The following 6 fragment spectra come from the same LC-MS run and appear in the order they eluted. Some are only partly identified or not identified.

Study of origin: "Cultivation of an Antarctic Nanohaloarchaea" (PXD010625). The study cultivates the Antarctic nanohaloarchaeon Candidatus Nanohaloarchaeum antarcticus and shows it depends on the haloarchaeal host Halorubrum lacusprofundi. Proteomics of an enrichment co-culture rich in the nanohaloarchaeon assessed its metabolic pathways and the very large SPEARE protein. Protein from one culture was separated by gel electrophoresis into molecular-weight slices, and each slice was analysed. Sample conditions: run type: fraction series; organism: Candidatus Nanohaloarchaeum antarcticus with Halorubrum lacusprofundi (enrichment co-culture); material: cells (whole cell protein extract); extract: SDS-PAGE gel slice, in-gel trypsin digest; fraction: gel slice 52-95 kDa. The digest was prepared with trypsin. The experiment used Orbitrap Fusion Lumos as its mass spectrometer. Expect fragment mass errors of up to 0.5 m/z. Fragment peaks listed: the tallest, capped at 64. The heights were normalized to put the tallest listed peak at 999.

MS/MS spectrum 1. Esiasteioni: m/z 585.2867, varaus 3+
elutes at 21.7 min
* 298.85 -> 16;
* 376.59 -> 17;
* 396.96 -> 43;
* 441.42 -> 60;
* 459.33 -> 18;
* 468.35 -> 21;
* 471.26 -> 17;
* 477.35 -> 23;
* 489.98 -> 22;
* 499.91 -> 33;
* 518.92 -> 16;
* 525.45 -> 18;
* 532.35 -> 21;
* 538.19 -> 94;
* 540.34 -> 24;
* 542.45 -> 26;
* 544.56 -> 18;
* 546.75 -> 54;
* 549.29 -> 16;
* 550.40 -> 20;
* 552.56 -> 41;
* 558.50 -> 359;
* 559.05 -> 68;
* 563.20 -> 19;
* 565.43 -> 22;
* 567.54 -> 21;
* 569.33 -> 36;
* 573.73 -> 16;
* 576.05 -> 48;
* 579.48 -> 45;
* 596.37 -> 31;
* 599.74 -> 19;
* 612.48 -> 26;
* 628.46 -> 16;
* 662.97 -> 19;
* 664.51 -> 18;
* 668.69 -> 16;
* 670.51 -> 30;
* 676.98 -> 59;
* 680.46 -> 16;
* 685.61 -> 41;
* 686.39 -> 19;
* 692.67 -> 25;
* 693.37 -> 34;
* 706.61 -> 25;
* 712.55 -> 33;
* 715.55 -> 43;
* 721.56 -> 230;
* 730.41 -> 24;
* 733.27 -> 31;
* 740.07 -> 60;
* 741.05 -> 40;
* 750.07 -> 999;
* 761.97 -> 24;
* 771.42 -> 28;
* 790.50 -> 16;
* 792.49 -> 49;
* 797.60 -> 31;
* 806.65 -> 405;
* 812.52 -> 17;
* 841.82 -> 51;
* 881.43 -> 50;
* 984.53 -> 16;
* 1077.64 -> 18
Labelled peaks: 542.45 (y8++), 721.56 (y12++), 750.07 (y13++ +G), 806.65 (y14++ +L), 740.07 (b14++), 538.19 (b7-H2O or y14+++)
Candidate sequences:
  AALGGGEDRIESQH[Carbamidomethyl]EK [40%]
  AALGGGEDRIE[Carbamidomethyl]SQHEK [15%]
  AALGGGED[Carbamidomethyl]RIESQHEK [5%]
  AALGGGEDRIESQHE[Carbamidomethyl]K [5%]
  something unlisted [35%]

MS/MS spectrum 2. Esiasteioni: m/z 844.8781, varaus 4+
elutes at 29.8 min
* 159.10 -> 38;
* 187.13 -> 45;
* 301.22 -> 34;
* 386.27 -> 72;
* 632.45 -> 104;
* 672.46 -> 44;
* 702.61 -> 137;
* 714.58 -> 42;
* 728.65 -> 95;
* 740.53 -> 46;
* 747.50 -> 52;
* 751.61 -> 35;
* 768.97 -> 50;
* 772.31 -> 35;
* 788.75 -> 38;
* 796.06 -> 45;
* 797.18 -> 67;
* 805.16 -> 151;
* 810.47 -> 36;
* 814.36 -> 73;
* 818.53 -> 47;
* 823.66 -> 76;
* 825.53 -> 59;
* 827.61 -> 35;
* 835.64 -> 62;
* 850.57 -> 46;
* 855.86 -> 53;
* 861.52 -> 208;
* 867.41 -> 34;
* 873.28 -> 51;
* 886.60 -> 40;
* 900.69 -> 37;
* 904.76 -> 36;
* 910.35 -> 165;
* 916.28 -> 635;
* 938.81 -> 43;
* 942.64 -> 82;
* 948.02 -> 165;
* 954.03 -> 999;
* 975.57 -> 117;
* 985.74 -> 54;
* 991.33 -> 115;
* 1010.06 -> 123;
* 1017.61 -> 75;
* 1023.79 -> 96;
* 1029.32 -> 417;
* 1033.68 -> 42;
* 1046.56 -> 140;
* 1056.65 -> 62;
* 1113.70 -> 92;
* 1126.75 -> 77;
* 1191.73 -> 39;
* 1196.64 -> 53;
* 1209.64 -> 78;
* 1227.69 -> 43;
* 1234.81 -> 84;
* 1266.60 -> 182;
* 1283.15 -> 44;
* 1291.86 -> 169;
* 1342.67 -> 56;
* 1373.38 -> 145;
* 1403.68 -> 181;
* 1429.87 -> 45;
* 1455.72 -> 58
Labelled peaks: 632.45 (y6), 747.50 (y7 +D), 861.52 (y8 +N), 975.57 (y9 +N), 1046.56 (y10 +A), 1209.64 (y11 +Y), 1266.60 (y12 +G), 1403.68 (y13 +H), 702.61 (y13++), 187.13 (b2 +GE), 301.22 (b4 +GG), 1373.38 (b24++), 1234.81 (y21-H2O++), 159.10 (a2), 386.27 (a5)
Candidate sequences:
  GEGGILYNSEGERFM[Carbamidomethyl]FEHGYANNDGELASR [10%]
  GEGGILYNSEGE[Carbamidomethyl]RFMFEHGYANNDGELASR [10%]
  GEGGILYNSE[Carbamidomethyl]GERFMFEHGYANNDGELASR [5%]
  GEGGILYNSEGERFMFE[Carbamidomethyl]HGYANNDGELASR [5%]
  something unlisted [70%]

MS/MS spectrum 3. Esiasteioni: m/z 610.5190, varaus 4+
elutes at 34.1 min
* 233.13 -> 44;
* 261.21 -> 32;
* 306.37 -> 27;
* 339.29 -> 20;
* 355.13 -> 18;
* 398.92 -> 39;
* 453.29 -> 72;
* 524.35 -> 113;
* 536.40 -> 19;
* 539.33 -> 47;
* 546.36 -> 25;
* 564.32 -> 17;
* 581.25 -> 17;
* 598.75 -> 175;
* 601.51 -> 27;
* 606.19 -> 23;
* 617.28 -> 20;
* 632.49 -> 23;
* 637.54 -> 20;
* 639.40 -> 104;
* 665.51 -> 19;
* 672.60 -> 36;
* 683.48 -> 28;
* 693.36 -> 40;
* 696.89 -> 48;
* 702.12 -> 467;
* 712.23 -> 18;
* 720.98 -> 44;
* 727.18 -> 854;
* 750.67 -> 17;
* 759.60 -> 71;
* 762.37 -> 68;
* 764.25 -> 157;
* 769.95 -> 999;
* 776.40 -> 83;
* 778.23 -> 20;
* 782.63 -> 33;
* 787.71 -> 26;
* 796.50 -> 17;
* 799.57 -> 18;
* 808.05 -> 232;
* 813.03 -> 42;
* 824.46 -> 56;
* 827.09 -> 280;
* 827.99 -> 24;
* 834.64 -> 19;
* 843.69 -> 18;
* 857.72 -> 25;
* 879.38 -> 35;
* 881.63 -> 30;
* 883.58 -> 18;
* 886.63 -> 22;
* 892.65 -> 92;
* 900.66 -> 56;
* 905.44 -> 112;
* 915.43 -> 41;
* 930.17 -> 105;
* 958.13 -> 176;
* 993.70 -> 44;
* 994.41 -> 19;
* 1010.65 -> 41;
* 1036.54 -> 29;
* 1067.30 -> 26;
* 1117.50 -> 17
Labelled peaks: 306.37 (y2 +MR), 453.29 (y3 +F), 524.35 (y4 +A), 639.40 (y5 +D), 915.43 (y7 +EF), 1117.50 (y9 +SD), 637.54 (y10++ +R), 702.12 (y11++ +E), 759.60 (y12++ +D), 808.05 (y13++ +P), 881.63 (y14++ +F), 930.17 (y15++ +P), 769.95 (y18+++ +EYR), 261.21 (b2 +ME), 824.46 (b6), 1036.54 (b8 +PD), 762.37 (b12++), 827.09 (b13++ +E), 900.66 (b14++ +F), 958.13 (b15++ +D), 993.70 (b16++ +A), 1067.30 (b17++ +F), 233.13 (a2)
Candidate sequences:
  MEYRPFPDERSDEFDAFMR at M+1 [99%]
Modified residues: none
Elemental formula: C107H152N28O34S2
Intensity explained: 56%
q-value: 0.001

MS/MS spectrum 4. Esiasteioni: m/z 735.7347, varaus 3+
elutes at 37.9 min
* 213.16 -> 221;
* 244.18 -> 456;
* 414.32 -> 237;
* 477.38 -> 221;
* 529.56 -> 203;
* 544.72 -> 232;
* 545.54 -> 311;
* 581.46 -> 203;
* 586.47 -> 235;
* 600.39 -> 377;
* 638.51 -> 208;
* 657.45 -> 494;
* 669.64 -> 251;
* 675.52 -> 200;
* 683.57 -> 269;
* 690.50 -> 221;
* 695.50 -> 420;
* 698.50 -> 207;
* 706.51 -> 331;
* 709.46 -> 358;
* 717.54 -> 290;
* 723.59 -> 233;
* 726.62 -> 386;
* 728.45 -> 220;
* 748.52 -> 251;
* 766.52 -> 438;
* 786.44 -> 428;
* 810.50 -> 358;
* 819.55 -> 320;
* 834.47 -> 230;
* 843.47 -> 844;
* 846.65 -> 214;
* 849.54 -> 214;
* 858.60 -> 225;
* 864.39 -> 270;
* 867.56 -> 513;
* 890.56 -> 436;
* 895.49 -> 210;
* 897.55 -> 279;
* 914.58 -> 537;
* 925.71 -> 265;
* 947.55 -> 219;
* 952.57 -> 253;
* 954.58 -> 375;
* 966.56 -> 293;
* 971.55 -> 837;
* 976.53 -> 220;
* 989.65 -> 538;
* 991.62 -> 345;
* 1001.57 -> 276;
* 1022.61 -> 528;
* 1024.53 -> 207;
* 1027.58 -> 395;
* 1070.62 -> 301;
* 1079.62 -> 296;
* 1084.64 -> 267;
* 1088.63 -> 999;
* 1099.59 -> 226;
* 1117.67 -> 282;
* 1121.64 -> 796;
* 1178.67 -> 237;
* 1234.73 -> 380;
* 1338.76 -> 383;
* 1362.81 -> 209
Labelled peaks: no ion series assigned
Candidate sequences: unidentified

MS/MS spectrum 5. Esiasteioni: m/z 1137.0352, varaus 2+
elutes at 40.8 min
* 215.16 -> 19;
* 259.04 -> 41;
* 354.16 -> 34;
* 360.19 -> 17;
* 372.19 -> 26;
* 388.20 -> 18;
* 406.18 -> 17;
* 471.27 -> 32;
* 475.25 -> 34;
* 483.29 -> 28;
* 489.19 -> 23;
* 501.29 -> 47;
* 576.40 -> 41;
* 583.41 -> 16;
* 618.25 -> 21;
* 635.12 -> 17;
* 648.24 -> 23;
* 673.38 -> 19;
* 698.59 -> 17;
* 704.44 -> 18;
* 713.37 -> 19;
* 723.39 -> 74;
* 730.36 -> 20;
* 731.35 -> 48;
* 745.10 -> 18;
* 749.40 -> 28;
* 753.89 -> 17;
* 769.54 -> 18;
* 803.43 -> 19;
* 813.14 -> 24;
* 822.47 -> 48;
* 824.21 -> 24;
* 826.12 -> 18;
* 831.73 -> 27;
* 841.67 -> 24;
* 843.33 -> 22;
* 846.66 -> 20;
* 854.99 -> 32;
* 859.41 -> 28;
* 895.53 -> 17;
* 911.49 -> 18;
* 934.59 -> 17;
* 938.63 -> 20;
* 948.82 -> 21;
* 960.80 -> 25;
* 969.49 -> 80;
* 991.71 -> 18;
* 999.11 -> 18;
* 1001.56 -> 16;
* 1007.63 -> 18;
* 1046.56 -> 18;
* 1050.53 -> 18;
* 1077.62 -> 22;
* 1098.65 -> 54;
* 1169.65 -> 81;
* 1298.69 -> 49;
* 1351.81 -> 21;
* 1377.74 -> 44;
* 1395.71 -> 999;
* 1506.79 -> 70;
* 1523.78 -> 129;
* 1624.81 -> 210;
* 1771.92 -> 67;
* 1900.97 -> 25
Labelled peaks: 475.25 (y4), 576.40 (y5 +T), 723.39 (y6 +F), 822.47 (y7 +V), 969.49 (y8 +F), 1098.65 (y9 +E), 1169.65 (y10 +A), 1298.69 (y11 +E), 1395.71 (y12 +P), 1523.78 (y13 +Q), 1624.81 (y14 +T), 813.14 (y14++), 1771.92 (y15 +F), 1900.97 (y16 +E), 372.19 (b3 +EIE), 501.29 (b4 +E), 648.24 (b5 +F), 749.40 (b6 +T), 1377.74 (y12-H2O), 1506.79 (y13-NH3), 354.16 (b3-H2O), 483.29 (b4-H2O), 731.35 (b6-H2O), 859.41 (b7-H2O)
Candidate sequences:
  EIEEFTQPEAEFVFTGWGR at M+1 [98%]
Modified residues: none
Elemental formula: C105H146N24O33
Intensity explained: 74%
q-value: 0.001

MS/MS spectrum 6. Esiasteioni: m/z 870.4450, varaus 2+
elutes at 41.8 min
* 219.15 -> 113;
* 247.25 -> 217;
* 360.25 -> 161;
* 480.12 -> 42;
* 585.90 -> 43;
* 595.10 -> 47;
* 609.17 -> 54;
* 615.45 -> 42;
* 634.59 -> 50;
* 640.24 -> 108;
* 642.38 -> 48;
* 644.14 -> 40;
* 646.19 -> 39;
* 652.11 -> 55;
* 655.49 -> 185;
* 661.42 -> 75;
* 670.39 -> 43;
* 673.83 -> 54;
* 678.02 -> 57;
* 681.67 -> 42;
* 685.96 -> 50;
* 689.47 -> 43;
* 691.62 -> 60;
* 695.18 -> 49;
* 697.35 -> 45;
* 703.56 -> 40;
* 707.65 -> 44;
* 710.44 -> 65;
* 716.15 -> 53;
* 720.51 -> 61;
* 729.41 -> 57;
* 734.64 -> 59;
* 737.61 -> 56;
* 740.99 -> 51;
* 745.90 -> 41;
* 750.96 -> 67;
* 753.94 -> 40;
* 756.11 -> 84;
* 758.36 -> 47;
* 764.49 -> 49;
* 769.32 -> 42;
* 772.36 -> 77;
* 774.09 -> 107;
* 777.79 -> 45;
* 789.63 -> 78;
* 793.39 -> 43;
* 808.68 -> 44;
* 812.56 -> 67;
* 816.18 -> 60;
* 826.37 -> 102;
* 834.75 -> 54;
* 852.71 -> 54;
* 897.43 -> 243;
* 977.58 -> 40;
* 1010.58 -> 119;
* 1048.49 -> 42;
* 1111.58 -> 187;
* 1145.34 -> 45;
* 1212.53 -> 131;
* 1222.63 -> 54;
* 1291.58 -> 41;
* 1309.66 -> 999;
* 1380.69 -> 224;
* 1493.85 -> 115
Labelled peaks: 640.24 (y4), 826.37 (y5 +E[Carbamidomethyl]), 897.43 (y6 +A), 1010.58 (y7 +I), 1111.58 (y8 +T), 1212.53 (y9 +T), 1309.66 (y10 +P), 655.49 (y10++), 1380.69 (y11 +A), 1493.85 (y12 +L), 247.25 (b2 +FV), 360.25 (b3 +L), 1291.58 (y10-H2O), 219.15 (a2)
Candidate sequences:
  FVLAPTTIAE[Carbamidomethyl]C[Carbamidomethyl]FWK [70%]
  something unlisted [30%]